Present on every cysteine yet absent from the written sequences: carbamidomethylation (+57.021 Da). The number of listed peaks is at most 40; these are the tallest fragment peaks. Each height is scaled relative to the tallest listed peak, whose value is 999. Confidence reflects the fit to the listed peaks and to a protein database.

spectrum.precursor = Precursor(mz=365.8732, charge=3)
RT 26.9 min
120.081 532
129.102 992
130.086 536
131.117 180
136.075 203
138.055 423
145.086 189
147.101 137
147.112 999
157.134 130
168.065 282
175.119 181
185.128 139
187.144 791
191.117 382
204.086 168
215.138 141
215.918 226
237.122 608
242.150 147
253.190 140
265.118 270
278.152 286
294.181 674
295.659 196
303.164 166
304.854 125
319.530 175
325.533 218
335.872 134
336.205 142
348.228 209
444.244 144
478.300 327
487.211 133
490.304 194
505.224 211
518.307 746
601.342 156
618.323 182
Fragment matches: 120.08 imm(F), 129.10 y1-H2O, 130.09 y1-NH3, 147.11 y1, 294.18 y2, 303.16 b3, 444.24 internal-KDSL, 478.30 y4, 487.21 b5-H2O, 505.22 b5
Suggested sequence: SSKDSLLAFK - 99%
PTMs: none | Calculated monoisotopic mass: 1094.5972 Da | Mass error: +0.5 ppm | Bond coverage: 5 of 9 | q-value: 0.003 | Source protein: Mucin-2 (Fcgbpl1, E9PVG8) | Species: Mus musculus | Precursor neutral mass: 1094.598 Da

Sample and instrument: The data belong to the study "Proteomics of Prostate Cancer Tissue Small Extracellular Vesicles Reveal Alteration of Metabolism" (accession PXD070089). The biological material was derived from Mus musculus. Conditions of this sample: material: prostate tissue small extracellular vesicles; extract: ultracentrifugation with iodixanol density cushion. The proteins were cleaved with trypsin. Spectra from Q Exactive HF, fragmentation method HCD.